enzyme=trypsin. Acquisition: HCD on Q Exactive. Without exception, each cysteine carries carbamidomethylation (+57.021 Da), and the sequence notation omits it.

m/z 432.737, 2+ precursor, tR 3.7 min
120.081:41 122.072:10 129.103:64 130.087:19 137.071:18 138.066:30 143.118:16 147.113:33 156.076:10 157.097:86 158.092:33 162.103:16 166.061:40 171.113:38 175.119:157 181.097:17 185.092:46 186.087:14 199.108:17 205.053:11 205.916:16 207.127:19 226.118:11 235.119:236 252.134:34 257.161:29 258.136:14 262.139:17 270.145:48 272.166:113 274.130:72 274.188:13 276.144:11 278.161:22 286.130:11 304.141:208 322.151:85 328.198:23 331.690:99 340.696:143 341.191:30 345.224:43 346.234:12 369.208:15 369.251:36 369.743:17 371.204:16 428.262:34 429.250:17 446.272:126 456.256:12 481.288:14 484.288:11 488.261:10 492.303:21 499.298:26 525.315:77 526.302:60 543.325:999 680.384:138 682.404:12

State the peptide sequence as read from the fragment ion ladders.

From precursor m/z 432.737 and charge 2+, the neutral mass comes to 863.459 Da.

We read the y series from the C-terminus, starting from water plus a proton (19.018):
y1 175.119: +156.101 = R
y2 274.188: +99.069 = V
y3 345.224: +71.036 = A
y4 446.272: +101.048 = T
y5 543.325: +97.053 = P
y6 680.384: +137.059 = H
Gap from the last y ion to MH+: 184.08 = tentatively P + S, order unknown

b ladder, starting at 1.007 for a proton, read from the N-terminus:
b2 185.092: +184.085 = tentatively P + S, order unknown
b3 322.151: +137.059 = H

Result: <184.085>HPTAVR, incomplete where a mass is shown.

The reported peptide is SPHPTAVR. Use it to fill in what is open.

The gap of 184.085 is SP, calculated 184.085.
Peptide mass: 863.461 Da (calculated).

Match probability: 99%
What each peak is: y5 = 543.325, internal-PH = 235.119, b3-H2O = 304.141, y1 = 175.119, y6(2+) = 340.696, y6 = 680.384, y4 = 446.272, y5(2+) = 272.166, y6-H2O(2+) = 331.690, a2 = 157.097, b3 = 322.151, y5-H2O = 525.315, y5-NH3 = 526.302, internal-PTA = 270.145, b2 = 185.092, y3 = 345.224, internal-AV = 171.113, internal-PTA-H2O = 252.134, y4-H2O = 428.262, y1-NH3 = 158.092, y2-NH3 = 257.161, y3-NH3 = 328.198, internal-PT = 199.108, y4-NH3 = 429.250, internal-PT-H2O = 181.097, internal-AV-CO = 143.118, y2 = 274.188